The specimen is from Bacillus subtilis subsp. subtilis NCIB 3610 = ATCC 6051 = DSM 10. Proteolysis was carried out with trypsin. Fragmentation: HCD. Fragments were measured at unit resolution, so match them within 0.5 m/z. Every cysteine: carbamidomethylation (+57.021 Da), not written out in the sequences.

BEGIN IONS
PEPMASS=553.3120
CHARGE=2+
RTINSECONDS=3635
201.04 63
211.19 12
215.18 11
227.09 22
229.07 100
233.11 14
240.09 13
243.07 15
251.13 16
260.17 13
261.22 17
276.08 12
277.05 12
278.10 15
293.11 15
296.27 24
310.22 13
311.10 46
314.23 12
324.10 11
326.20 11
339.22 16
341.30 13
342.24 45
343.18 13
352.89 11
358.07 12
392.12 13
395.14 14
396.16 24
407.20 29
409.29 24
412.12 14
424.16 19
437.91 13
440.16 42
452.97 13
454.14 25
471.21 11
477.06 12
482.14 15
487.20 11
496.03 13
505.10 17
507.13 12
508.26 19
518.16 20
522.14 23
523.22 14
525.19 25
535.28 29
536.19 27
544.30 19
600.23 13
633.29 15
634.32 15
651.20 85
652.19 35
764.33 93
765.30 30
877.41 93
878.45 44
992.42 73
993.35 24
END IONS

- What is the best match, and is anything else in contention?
  LDLLEDFLK
Est. probability: 0.99

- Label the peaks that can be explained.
  a2 = 201.04 | b2 = 229.07 | y2-NH3 = 243.07 | y2 = 260.17 | b3-H2O = 324.10 | y5^2 = 326.20 | b3 = 342.24 | y3 = 407.20 | y4 = 522.14 | p-H2O^2 = 544.30 | y5-H2O = 633.29 | y5 = 651.20 | y5 isotope = 652.19 | y6 = 764.33 | y6 isotope = 765.30 | y7 = 877.41 | y7 isotope = 878.45 | y8 = 992.42 | y8 isotope = 993.35

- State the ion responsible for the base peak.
  The ion b2 accounts for m/z 229.07: the first 2 residues (LD), charge 1+.